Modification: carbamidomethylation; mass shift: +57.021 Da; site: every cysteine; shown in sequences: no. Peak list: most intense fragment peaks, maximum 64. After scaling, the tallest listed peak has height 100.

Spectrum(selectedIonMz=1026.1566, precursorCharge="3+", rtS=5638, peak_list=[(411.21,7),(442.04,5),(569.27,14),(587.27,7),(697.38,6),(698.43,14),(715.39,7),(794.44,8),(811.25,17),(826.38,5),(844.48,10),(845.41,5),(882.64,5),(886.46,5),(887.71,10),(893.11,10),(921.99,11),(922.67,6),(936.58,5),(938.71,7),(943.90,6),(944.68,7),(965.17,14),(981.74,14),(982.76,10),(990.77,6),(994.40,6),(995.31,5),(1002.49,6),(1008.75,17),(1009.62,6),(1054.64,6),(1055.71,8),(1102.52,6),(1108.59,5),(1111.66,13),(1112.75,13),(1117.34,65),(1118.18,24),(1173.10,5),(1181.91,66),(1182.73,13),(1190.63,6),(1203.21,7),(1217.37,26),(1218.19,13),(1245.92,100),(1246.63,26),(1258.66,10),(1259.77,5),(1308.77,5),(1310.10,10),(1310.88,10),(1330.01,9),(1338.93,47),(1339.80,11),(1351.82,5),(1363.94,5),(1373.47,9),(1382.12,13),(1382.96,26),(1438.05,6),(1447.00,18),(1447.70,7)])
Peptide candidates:
1. AIESGEGAEWCLAEMLAFGATALEGTHVR | 99%
Modified residues: only the fixed ones; Mass error: +1.6 ppm; Bonds covered: 17 of 28; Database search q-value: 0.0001; Protein's organism: Trypanosoma brucei; Observed mass: 3075.448 Da
Fragment annotation: y_23++ = 1245.92; y_21++ = 1181.91; y_20++ = 1117.34; y_25++ = 1338.93; y_22++ = 1217.37; y_27++ = 1447.00; y_7 = 811.25; y_6 = 698.43; y_27+++ = 965.17; y_5 or b_6-H2O = 569.27; y_11 = 1111.66; y_26++ = 1382.12; y_26+++ = 921.99; b_9 = 844.48; y_25+++ = 893.11; y_24++ = 1310.10; y_12 = 1258.66; y_17++ = 887.71; y_7-NH3 = 794.44; b_6 = 587.27; b_8 = 715.39; y_3 = 411.21; y_10 = 1054.64; b_8-H2O = 697.38; b_11 = 1190.63; b_9 isotope = 845.41; y_8++ = 442.04; y_8 = 882.64; y_12 isotope = 1259.77; b_9-H2O = 826.38

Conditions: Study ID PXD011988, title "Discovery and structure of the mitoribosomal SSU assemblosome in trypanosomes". The sample originates from Trypanosoma brucei brucei TREU927. Sample conditions: strain: TREU927; material: affinity-purified mitoribosomal small subunit assembly intermediate. Peptides were generated by digestion with trypsin. Measured on LTQ Orbitrap Elite. Low-resolution MS/MS; allow 0.5 m/z on fragment masses.